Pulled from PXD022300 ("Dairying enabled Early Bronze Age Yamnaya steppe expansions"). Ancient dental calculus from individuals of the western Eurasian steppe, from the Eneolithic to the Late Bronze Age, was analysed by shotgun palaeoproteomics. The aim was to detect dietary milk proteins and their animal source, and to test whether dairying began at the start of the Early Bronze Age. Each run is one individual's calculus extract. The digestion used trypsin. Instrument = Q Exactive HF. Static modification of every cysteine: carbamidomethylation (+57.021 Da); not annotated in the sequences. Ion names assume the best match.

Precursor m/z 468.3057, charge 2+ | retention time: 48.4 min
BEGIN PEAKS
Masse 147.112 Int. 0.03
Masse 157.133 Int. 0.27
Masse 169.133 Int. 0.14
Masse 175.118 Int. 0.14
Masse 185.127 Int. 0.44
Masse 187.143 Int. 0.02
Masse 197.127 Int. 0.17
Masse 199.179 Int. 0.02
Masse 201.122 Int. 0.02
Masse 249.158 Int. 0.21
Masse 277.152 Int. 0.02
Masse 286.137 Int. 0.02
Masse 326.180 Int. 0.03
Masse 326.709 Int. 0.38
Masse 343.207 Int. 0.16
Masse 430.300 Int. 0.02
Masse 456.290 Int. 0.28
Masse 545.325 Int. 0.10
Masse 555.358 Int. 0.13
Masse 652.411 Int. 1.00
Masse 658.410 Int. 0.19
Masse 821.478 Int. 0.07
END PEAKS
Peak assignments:
y1 175.12
y3 343.21
y4 456.29
y5 555.36
y6 652.41
y6²⁺ 326.71
b2 185.13
y3-NH3 326.18
a2 157.13
internal VP-CO 169.13
internal VP 197.13
Top hit: AIVPVLPAR
Assignment confidence: 99%
PTMs: none | Chemical formula: C44H78N12O10 | Calculated mass: 934.5964 Da | Share of listed intensity explained: 82% | Bonds covered: 6 of 8 | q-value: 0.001 | Residues the ladder does not order: A1-I2, P7-A8